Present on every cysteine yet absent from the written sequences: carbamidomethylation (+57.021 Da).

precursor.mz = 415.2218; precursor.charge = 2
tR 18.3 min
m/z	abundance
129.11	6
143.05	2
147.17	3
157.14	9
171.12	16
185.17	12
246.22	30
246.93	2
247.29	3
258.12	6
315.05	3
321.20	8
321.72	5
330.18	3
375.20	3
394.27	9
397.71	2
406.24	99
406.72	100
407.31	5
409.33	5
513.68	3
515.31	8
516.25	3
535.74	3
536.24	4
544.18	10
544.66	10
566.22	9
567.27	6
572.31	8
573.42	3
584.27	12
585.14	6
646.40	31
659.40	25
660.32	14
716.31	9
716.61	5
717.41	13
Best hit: LGSGPGDVK [very high]
Mods: none | Chemical formula: C35H60N10O13 | Monoisotopic mass: 828.4341 Da | Precursor error: -6.1 ppm | Matched intensity: 54% | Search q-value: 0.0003 | Taxon: Prymnesium parvum | Observed mass: 828.429 Da | Order not fixed by the main ion series: P5-D7
Ions assigned:
406.72  prec-H2O²⁺
246.22  y(2)
659.40  y(7)
171.12  b(2)
660.32  y(7) 13C
584.27  b(7)
716.31  y(8)
566.22  b(7)-H2O
394.27  b(5)-H2O
321.20  y(7)-H2O²⁺
515.31  y(5)
572.31  y(6)
258.12  b(3)
129.11  y(1)-H2O
573.42  y(6) 13C
516.25  y(5) 13C
315.05  b(4)
330.18  y(7)²⁺
147.17  y(1)
143.05  a(2)

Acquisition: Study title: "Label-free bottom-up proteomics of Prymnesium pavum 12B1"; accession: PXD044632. In terms of species, the sample is from Prymnesium parvum. Conditions of this sample: strain: 12B1; material: lyophilized cell pellet; extract: tryptic peptides (urea/SDS lysate). The enzyme used for digestion was trypsin. Spectra from Orbitrap Fusion, fragmentation method CID. Fragment tolerance: 0.5 m/z.